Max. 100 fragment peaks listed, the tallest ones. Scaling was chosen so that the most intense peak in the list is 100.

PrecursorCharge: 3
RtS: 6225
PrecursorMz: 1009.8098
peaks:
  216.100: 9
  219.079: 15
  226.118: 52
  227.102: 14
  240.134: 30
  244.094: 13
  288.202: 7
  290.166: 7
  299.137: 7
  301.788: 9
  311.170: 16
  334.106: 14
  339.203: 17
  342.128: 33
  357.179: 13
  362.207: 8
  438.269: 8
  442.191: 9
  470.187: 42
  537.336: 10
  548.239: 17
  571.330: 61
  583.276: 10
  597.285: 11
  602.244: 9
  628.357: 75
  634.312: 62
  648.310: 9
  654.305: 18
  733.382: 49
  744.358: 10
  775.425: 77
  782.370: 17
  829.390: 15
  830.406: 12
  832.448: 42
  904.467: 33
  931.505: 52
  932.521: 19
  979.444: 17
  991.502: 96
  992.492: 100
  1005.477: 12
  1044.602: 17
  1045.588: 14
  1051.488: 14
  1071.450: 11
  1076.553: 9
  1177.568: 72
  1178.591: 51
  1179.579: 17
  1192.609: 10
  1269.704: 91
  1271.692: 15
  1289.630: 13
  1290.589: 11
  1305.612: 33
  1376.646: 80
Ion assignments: 288.202 y2, 571.330 y4, 628.357 y5, 775.425 y6, 904.467 y7, 991.502 y8, 1177.568 y9, 1305.612 y10, 548.239 b5, 1051.488 b10-H2O, 334.106 int M(ox)AD, 342.128 int PED, 470.187 int PEDQ, 583.276 int PEDQL, 654.305 int PEDQLA
Top hit: TIM(ox)ADVTSYAPEDQLAQWSEFGPWLR
Probability: 90%
PTMs: oxidation on M3; Formula: C137H199N33O43S; Theoretical neutral mass: 3026.4120 Da; Error: -1.5 ppm; Matched intensity: 37%; Cleavages seen: 9 of 25; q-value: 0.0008; Protein: Phosphoribosylformylglycinamidine synthase (SMACR_03769, A0A8S8ZIR4); Protein's organism: Sordaria macrospora; Order not shown by the fragments: T1-D5, V6-A16, P23-W24, L25-R26
Further peaks fit a co-eluting peptide: LQDLVFNTIGNDSLDLPQIVVVGSQSAGK, 3+, precursor 1009.87. Ions: 357.179 b3, 634.312 y7, 733.382 y8, 832.448 y9, 1044.602 y11

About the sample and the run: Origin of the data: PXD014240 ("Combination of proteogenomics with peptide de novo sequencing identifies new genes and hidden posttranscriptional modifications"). The biological source of the sample is Sordaria macrospora. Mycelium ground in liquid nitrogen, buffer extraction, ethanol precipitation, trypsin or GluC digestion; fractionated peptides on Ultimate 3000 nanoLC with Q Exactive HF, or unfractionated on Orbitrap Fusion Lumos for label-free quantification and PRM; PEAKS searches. Conditions of this sample: strain: R19027 (wild type); genotype: wild type; genome: PRJNA391581; material: mycelium; time: 7 days; medium: BMM liquid medium; method: trypsin digestion, pH 8. The enzyme used for digestion was trypsin.